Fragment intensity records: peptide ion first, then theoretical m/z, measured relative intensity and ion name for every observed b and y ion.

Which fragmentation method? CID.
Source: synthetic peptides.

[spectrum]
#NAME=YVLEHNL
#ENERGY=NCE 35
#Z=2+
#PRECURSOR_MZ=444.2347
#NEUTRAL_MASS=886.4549
"M/Z","RelativeIntensity (%)","Ion"
"263.139","40","b2"
"313.169","2","y5 2+"
"376.223","4","b3"
"378.687","4","b6 2+"
"383.204","3","y3"
"505.266","1","b4"
"512.246","9","y4"
"625.330","100","y5"
"642.325","1","b5"
"724.399","3","y6"
"756.367","2","b6"

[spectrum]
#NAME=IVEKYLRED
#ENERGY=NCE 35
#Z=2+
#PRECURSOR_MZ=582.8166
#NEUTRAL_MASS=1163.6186
"M/Z","RelativeIntensity (%)","Ion"
"213.160","15","b2"
"342.202","6","b3"
"412.219","13","y6 2+"
"419.188","15","y3"
"451.777","17","b7 2+"
"470.297","6","b4"
"476.740","48","y7 2+"
"516.298","48","b8 2+"
"526.275","100","y8 2+"
"532.273","33","y4"
"633.361","10","b5"
"695.336","87","y5"
"746.445","8","b6"
"823.431","44","y6"
"902.546","4","b7"
"952.473","56","y7"
"1051.542","4","y8"

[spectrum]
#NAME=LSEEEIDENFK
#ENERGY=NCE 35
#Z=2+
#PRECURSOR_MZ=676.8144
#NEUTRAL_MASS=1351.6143
"M/Z","RelativeIntensity (%)","Ion"
"201.123","3","b2"
"294.181","8","y2"
"326.650","1","y5 2+"
"330.166","4","b3"
"383.193","1","y6 2+"
"408.224","17","y3"
"447.714","2","y7 2+"
"459.209","16","b4"
"512.235","4","y8 2+"
"537.267","28","y4"
"576.756","14","y9 2+"
"588.251","24","b5"
"620.272","18","y10 2+"
"652.294","100","y5"
"701.335","24","b6"
"765.378","77","y6"
"816.362","19","b7"
"894.420","63","y7"
"945.405","9","b8"
"1023.463","45","y8"
"1059.448","5","b9"
"1152.505","34","y9"
"1206.516","9","b10"
"1239.538","13","y10"